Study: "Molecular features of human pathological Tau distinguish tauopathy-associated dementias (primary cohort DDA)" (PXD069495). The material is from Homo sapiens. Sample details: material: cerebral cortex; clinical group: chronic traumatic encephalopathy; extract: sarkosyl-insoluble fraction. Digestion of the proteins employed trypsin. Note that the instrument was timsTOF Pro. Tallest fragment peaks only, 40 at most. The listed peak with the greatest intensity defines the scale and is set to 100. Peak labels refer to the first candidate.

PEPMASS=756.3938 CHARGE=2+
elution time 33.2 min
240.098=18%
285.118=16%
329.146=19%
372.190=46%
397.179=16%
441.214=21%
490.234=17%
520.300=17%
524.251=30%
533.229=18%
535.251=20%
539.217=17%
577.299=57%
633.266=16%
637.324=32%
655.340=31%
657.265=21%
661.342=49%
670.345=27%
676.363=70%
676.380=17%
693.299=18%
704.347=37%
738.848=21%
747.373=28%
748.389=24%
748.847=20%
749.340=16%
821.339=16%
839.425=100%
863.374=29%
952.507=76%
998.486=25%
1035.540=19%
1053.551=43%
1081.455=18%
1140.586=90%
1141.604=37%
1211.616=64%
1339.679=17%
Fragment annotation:
| m/z | ion |
|---|---|
| 839.425 | y7 |
| 1140.586 | y10 |
| 952.507 | y8 |
| 676.363 | y6 |
| 1211.616 | y11 |
| 661.342 | y12-H2O++ |
| 372.190 | b4 |
| 1053.551 | y9 |
| 655.340 | b7-H2O |
| 747.373 | parent-H2O++ |
| 670.345 | y12++ |
| 441.214 | b5-H2O |
| 1035.540 | y9-H2O |
| 1339.679 | y12 |
Matches: {"ATQASTLYSNNITK": 0.99}
PTMs: none; Formula: C64H106N18O24; Calculated mass: 1510.7627 Da; Bond coverage: 7 of 13; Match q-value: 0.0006; Protein: NAD(P) transhydrogenase, mitochondrial (NNT, Q13423); Species: Homo sapiens; Observed mass: 1510.773 Da; Order not shown by the fragments: A1-T2, S9-K14